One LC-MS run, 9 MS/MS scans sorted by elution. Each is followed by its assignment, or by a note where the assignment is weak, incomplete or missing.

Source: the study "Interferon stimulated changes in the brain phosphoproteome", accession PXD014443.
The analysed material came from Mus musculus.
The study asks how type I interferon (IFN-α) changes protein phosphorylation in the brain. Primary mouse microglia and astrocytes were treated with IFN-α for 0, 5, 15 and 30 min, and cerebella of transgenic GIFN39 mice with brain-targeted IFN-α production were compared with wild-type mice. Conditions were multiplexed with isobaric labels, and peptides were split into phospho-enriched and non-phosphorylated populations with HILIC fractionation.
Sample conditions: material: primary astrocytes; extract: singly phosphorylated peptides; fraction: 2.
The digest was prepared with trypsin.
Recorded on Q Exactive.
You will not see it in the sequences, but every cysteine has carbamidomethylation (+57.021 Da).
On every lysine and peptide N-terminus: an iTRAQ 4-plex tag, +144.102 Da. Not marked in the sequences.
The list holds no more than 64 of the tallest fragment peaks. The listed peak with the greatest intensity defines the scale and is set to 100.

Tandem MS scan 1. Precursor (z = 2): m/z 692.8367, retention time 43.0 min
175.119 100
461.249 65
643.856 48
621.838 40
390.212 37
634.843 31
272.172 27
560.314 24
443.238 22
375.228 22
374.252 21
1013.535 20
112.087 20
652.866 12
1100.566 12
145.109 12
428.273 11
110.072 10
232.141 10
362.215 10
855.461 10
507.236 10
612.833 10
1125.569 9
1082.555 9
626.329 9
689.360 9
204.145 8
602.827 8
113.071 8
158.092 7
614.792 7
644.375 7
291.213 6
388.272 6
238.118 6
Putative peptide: SSAAVETS[Phospho]PRR
Chance of being right: 0.85
Competing matches: SSAAVET[Phospho]SPRR [0.15]
The peaks do not settle the modification site.
Backbone bonds with an ion: 7 of 10
Source protein: Pleckstrin homology domain-containing family G member 3 (Plekhg3, Q4VAC9)
Organism: Mus musculus
Ion assignments for the leading candidate: {"175.119": "y1 +R", "428.273": "y3 +PR", "232.141": "b1 +S", "390.212": "b3 +SA", "461.249": "b4 +A", "560.314": "b5 +V", "689.360": "b6 +E", "158.092": "y1-NH3", "443.238": "b4-H2O", "204.145": "a1", "362.215": "a3", "643.856": "precursor-H3PO4(2+)", "112.087": "immonium R-NH3", "145.109": "tag ion"}

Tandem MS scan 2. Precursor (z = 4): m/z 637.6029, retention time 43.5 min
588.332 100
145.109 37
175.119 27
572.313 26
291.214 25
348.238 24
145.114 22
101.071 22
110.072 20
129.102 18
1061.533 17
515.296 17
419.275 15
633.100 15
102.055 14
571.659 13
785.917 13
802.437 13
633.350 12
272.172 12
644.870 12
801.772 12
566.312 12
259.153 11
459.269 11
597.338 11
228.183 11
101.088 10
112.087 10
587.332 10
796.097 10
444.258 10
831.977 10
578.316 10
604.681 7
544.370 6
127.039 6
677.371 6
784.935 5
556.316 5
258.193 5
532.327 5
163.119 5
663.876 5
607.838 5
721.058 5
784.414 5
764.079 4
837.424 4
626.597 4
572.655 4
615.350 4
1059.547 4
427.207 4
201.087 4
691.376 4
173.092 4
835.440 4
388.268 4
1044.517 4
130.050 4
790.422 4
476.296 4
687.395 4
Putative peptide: IEGAQNQGKKPEGTSNQGK
Chance of being right: 0.99
Backbone bonds with an ion: 12 of 18
Source protein: Ribosome-binding protein 1 (Rrbp1, Q99PL5)
Organism: Mus musculus
Ion assignments: {"291.214": "y1 +K", "348.238": "y2 +G", "476.296": "y3 +Q", "677.371": "y5 +SN", "835.440": "y7 +GT", "1061.533": "y9 +PE", "831.977": "y12(2+) +GKK", "721.058": "y17(3+)", "764.079": "y18(3+) +E", "258.193": "b1 +I", "444.258": "b3 +EG", "515.296": "b4 +A", "607.838": "b9(2+)", "571.659": "b12(3+) +KPE", "691.376": "b16(3+)", "459.269": "y3-NH3", "1044.517": "y9-NH3", "633.100": "precursor-H2O(4+)", "633.350": "precursor-NH3(4+)", "101.071": "immonium Q", "102.055": "immonium E", "145.109": "tag ion"}

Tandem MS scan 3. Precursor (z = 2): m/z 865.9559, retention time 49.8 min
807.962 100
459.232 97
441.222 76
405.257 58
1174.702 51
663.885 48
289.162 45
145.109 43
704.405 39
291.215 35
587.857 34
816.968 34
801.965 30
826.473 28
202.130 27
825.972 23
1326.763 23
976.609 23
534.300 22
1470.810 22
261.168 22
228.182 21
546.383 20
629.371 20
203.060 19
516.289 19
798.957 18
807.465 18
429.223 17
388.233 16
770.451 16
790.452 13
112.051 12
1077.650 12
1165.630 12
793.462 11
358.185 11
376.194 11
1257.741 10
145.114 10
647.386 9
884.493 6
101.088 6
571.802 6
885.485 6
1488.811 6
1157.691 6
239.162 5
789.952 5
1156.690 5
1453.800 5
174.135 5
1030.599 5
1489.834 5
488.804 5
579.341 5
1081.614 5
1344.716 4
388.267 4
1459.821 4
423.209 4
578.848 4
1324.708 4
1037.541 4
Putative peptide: GSST[Phospho]PTKGIENK
Chance of being right: 0.99
Backbone bonds with an ion: 11 of 11
Source protein: C-Jun-amino-terminal kinase-interacting protein 4 (Spag9, Q58A65)
Organism: Mus musculus
Ion assignments: {"291.215": "y1 +K", "405.257": "y2 +N", "534.300": "y3 +E", "647.386": "y4 +I", "704.405": "y5 +G", "976.609": "y6 +K", "488.804": "y6(2+)", "1077.650": "y7 +T", "1174.702": "y8 +P", "587.857": "y8(2+)", "202.130": "b1 +G", "289.162": "b2 +S", "376.194": "b3 +S", "388.233": "y2-NH3", "516.289": "y3-H2O", "629.371": "y4-H2O", "1156.690": "y8-H2O", "578.848": "y8-H2O(2+)", "579.341": "y8-NH3(2+)", "1257.741": "y9-H3PO4", "358.185": "b3-H2O", "459.232": "b4-H3PO4", "174.135": "a1", "261.168": "a2", "816.968": "precursor-H3PO4(2+)", "770.451": "int PTKGIE", "145.109": "tag ion", "1157.691": "y8-H2O M+1"}

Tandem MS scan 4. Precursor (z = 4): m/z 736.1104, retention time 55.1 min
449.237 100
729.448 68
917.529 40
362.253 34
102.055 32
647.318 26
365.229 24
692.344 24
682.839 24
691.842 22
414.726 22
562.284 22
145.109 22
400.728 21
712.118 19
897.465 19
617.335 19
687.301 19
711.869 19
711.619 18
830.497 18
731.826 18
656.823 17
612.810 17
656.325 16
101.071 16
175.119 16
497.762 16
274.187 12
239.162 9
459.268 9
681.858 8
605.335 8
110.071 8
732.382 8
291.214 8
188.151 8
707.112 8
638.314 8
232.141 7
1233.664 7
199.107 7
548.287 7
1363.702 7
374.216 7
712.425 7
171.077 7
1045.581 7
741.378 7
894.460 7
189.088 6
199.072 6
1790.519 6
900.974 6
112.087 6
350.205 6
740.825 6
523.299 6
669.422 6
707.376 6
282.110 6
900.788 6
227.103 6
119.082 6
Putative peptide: AQQRAES[Phospho]PETSAVESTQSTPQKGR
Chance of being right: 0.99
Backbone bonds with an ion: 11 of 23
Source protein: Sister chromatid cohesion protein PDS5 homolog B (Pds5b, Q4VA53)
Organism: Mus musculus
Ion assignments: {"175.119": "y1 +R", "232.141": "y2 +G", "729.448": "y5 +PQK", "365.229": "y5(2+)", "830.497": "y6 +T", "917.529": "y7 +S", "459.268": "y7(2+)", "1045.581": "y8 +Q", "523.299": "y8(2+)", "1233.664": "y10 +ST", "617.335": "y10(2+)", "681.858": "y11(2+) +E", "350.205": "b5(2+)", "414.726": "b6(2+) +E", "740.825": "b12(2+)", "712.425": "y5-NH3", "897.465": "b7-H3PO4", "449.237": "b7-H3PO4(2+)", "497.762": "b8-H3PO4(2+)", "562.284": "b9-H3PO4(2+)", "612.810": "b10-H3PO4(2+)", "656.325": "b11-H3PO4(2+)", "691.842": "b12-H3PO4(2+)", "731.826": "b12-H2O(2+)", "741.378": "b13-H3PO4(2+)", "188.151": "a1", "711.619": "precursor-H3PO4(4+)", "171.077": "int TS-H2O", "189.088": "int TS", "199.107": "int TP", "227.103": "int PE", "101.071": "immonium Q", "102.055": "immonium E", "112.087": "immonium R-NH3", "145.109": "tag ion", "656.823": "b11-H3PO4(2+) M+1", "692.344": "b12-H3PO4(2+) M+1", "711.869": "precursor-H3PO4(4+) M+1", "712.118": "precursor-H3PO4(4+) M+2"}

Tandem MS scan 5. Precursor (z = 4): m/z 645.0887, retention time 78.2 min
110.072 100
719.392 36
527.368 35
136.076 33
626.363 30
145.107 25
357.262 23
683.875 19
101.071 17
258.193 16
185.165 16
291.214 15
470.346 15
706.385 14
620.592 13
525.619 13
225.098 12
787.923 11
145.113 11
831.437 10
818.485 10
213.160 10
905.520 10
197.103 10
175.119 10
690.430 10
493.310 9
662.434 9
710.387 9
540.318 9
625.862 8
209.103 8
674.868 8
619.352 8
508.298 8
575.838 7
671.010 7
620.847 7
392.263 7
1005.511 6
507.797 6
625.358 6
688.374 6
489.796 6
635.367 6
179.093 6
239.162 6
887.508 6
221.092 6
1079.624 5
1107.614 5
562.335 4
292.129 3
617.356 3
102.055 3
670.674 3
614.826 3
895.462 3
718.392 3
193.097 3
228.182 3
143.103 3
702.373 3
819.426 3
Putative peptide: IVIGYQSHADTATKSGS[Phospho]TTK
Chance of being right: 0.90
Competing matches: IVIGYQSHADTATKS[Phospho]GSTTK [0.05]
The peaks do not settle the modification site.
Backbone bonds with an ion: 11 of 19
Source protein: Eukaryotic translation initiation factor 4E (Eif4e, P63073)
Organism: Mus musculus
Ion assignments for the leading candidate: {"291.214": "y1 +K", "392.263": "y2 +T", "493.310": "y3 +T", "258.193": "b1 +I", "357.262": "b2 +V", "470.346": "b3 +I", "527.368": "b4 +G", "690.430": "b5 +Y", "818.485": "b6 +Q", "905.520": "b7 +S", "614.826": "b10(2+) +HAD", "562.335": "y4-H3PO4", "619.352": "y5-H3PO4", "706.385": "y6-H3PO4", "489.796": "y7-H3PO4(2+)", "1079.624": "y8-H3PO4", "540.318": "y8-H3PO4(2+)", "575.838": "y9-H3PO4(2+)", "626.363": "y10-H3PO4(2+)", "683.875": "y11-H3PO4(2+)", "719.392": "y12-H3PO4(2+)", "787.923": "y13-H3PO4(2+)", "831.437": "y14-H3PO4(2+)", "895.462": "y15-H3PO4(2+)", "1005.511": "y17-H3PO4(2+)", "662.434": "a5", "620.592": "precursor-H3PO4(4+)", "185.165": "int VI-CO", "193.097": "int GY-CO", "197.103": "int SH-CO", "209.103": "int HA", "213.160": "int VI", "221.092": "int GY", "225.098": "int SH", "292.129": "int YQ", "101.071": "immonium Q", "110.072": "immonium H", "136.076": "immonium Y", "620.847": "precursor-H3PO4(4+) M+1"}

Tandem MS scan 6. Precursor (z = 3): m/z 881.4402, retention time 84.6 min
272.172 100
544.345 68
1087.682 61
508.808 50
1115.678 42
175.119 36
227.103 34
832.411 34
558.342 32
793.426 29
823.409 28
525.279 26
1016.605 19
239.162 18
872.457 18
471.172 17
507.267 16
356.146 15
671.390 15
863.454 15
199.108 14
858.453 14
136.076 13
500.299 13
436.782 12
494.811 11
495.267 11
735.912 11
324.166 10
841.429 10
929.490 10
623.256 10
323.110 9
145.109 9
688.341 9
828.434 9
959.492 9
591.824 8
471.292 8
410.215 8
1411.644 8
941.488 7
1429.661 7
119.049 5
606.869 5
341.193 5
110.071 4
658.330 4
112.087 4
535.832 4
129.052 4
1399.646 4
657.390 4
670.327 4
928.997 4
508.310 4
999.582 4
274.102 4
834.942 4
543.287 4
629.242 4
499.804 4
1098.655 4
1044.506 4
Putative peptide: LRKGESGVPEEDTGLYPSS[Phospho]PR
Chance of being right: 0.98
Backbone bonds with an ion: 12 of 20
Source protein: LysM and putative peptidoglycan-binding domain-containing protein 1 (Lysmd1, Q9D0E3)
Organism: Mus musculus
Ion assignments: {"175.119": "y1 +R", "272.172": "y2 +P", "623.256": "y5 +PSS[Phospho]", "436.782": "b5(2+)", "1016.605": "b7 +SG", "508.808": "b7(2+)", "1115.678": "b8 +V", "558.342": "b8(2+)", "606.869": "b9(2+) +P", "671.390": "b10(2+) +E", "735.912": "b11(2+) +E", "793.426": "b12(2+) +D", "872.457": "b14(2+) +TG", "928.997": "b15(2+) +L", "341.193": "y3-H3PO4", "525.279": "y5-H3PO4", "688.341": "y6-H3PO4", "858.453": "y8-H3PO4", "959.492": "y9-H3PO4", "1429.661": "y13-H3PO4", "471.292": "b6-H2O(2+)", "999.582": "b7-NH3", "499.804": "b7-H2O(2+)", "500.299": "b7-NH3(2+)", "1098.655": "b8-NH3", "834.942": "b13-H2O(2+)", "863.454": "b14-H2O(2+)", "1087.682": "a8", "199.108": "int PE-CO", "227.103": "int PE", "274.102": "int GES", "356.146": "int PEE", "471.172": "int PEED", "629.242": "int PEEDTG", "112.087": "immonium R-NH3", "136.076": "immonium Y", "145.109": "tag ion"}

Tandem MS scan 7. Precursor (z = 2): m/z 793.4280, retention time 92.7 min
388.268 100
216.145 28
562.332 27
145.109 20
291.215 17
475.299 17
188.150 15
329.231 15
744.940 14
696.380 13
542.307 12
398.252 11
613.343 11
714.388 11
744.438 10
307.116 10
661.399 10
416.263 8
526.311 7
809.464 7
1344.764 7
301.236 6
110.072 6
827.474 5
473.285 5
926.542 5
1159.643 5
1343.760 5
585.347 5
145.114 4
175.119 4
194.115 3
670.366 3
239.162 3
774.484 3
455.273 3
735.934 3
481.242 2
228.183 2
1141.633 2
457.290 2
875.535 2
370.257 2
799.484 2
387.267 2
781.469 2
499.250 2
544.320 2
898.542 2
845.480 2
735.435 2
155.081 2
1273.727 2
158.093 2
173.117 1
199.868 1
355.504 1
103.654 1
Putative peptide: ALSGS[Phospho]ATLVSSPK
Chance of being right: 0.98
Backbone bonds with an ion: 11 of 12
Source protein: Transmembrane and coiled-coil domains protein 2 (Tmcc2, Q80W04)
Organism: Mus musculus
Ion assignments: {"291.215": "y1 +K", "388.268": "y2 +P", "475.299": "y3 +S", "562.332": "y4 +S", "661.399": "y5 +V", "774.484": "y6 +L", "875.535": "y7 +T", "216.145": "b1 +A", "329.231": "b2 +L", "416.263": "b3 +S", "473.285": "b4 +G", "370.257": "y2-H2O", "457.290": "y3-H2O", "544.320": "y4-H2O", "1159.643": "y11-H3PO4", "398.252": "b3-H2O", "455.273": "b4-H2O", "542.307": "b5-H3PO4", "613.343": "b6-H3PO4", "714.388": "b7-H3PO4", "827.474": "b8-H3PO4", "926.542": "b9-H3PO4", "188.150": "a1", "301.236": "a2", "744.438": "precursor-H3PO4(2+)", "145.109": "tag ion", "744.940": "precursor-H3PO4(2+) M+1"}

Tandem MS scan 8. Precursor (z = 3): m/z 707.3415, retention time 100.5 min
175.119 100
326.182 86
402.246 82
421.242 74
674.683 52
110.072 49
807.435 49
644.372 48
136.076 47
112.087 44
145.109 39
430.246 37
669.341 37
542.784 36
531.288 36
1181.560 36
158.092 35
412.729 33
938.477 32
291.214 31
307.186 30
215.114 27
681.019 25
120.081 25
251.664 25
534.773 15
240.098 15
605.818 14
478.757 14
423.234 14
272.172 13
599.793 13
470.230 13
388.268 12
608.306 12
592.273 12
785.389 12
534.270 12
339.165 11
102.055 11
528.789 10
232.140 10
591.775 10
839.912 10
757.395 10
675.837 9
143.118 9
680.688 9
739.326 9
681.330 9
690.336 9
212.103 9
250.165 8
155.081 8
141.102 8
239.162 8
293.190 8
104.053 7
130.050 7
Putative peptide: S[Phospho]RRSLDNEMYLEGLGR
Chance of being right: 0.60
Competing matches: SRRS[Phospho]LDNEMYLEGLGR [0.35]
The peaks do not settle the modification site.
Source protein: Centriole and centriolar satellite protein OFD1 (Ofd1, Q80Z25)
Organism: Mus musculus
Ion assignments for the leading candidate: {"175.119": "y1 +R", "232.140": "y2 +G", "402.246": "y4 +GL", "531.288": "y5 +E", "644.372": "y6 +L", "807.435": "y7 +Y", "938.477": "y8 +M", "1181.560": "y10 +NE", "470.230": "b6(2+)", "591.775": "b8(2+) +NE", "158.092": "y1-NH3", "215.114": "y2-NH3", "307.186": "b4-H3PO4(2+)", "421.242": "b6-H3PO4(2+)", "542.784": "b8-H3PO4(2+)", "608.306": "b9-H3PO4(2+)", "674.683": "precursor-H3PO4(3+)", "102.055": "immonium E", "104.053": "immonium M", "112.087": "immonium R-NH3", "136.076": "immonium Y", "145.109": "tag ion", "592.273": "b8(2+) M+1"}

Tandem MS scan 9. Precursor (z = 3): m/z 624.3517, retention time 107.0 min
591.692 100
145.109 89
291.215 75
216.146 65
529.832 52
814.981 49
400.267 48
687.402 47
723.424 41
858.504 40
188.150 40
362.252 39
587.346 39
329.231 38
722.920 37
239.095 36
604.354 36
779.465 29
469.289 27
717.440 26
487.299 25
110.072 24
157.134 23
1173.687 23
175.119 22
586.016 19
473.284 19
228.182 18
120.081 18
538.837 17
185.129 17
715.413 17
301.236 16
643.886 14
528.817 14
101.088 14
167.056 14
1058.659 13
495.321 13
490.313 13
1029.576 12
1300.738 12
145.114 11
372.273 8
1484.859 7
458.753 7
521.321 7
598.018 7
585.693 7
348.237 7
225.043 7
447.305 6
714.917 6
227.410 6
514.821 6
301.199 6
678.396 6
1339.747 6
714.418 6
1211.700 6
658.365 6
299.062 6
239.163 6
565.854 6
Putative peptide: ALASIDS[Phospho]KLNQAK
Chance of being right: 0.99
Backbone bonds with an ion: 11 of 12
Source protein: Vinculin (Vcl, Q64727)
Organism: Mus musculus
Ion assignments: {"291.215": "y1 +K", "362.252": "y2 +A", "490.313": "y3 +Q", "604.354": "y4 +N", "717.440": "y5 +L", "495.321": "y6(2+) +K", "216.146": "b1 +A", "329.231": "b2 +L", "400.267": "b3 +A", "487.299": "b4 +S", "715.413": "b6 +ID", "473.284": "y3-NH3", "1058.659": "y7-H3PO4", "529.832": "y7-H3PO4(2+)", "1173.687": "y8-H3PO4", "587.346": "y8-H3PO4(2+)", "643.886": "y9-H3PO4(2+)", "687.402": "y10-H3PO4(2+)", "722.920": "y11-H3PO4(2+)", "779.465": "y12-H3PO4(2+)", "469.289": "b4-H2O", "528.817": "b8-H3PO4(2+)", "188.150": "a1", "301.236": "a2", "372.273": "a3", "591.692": "precursor-H3PO4(3+)", "157.134": "int LA-CO", "185.129": "int LA", "145.109": "tag ion", "723.424": "y11-H3PO4(2+) M+1"}